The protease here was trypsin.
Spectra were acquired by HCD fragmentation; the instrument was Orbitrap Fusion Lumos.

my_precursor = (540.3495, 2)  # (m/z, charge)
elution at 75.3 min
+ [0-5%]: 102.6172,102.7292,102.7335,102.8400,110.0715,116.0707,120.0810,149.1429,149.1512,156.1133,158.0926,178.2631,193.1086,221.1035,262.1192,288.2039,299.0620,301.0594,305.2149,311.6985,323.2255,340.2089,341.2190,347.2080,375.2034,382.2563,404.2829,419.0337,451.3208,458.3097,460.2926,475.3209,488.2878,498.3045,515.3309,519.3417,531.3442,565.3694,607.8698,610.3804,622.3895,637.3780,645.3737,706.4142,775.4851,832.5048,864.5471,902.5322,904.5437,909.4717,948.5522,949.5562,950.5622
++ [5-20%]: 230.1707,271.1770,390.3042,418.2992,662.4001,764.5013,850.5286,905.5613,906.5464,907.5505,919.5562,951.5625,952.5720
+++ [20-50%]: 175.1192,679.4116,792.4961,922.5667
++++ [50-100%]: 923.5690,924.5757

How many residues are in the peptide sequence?
Residue count: 7.

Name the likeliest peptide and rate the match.
[+304.2071]-IFGGLIR
Estimated probability: 99%
Also possible: none

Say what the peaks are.
immonium F (120.0810), y1-NH3 (158.0926), y1 (175.1192), int FGG (262.1192), y2-NH3 (271.1770), y2 (288.2039), tag ion (305.2149), int GGLI (341.2190), int FGGL (375.2034), a1 (390.3042), b1 (418.2992), y4 (458.3097), y5-NH3 (498.3045), y5 (515.3309), precursor-H2O^2 (531.3442), b2 (565.3694), b3 (622.3895), y6-NH3 (645.3737), y6 (662.4001), b4 (679.4116), a5 (764.5013), b5 (792.4961)

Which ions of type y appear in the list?
y1, y2, y4, y5 and y6.

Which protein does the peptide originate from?
Band 3 anion transport protein (Slc4a1, P04919), residues 397 to 403.

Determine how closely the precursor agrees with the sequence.
Theoretical m/z 540.3485; mass error +1.9 ppm.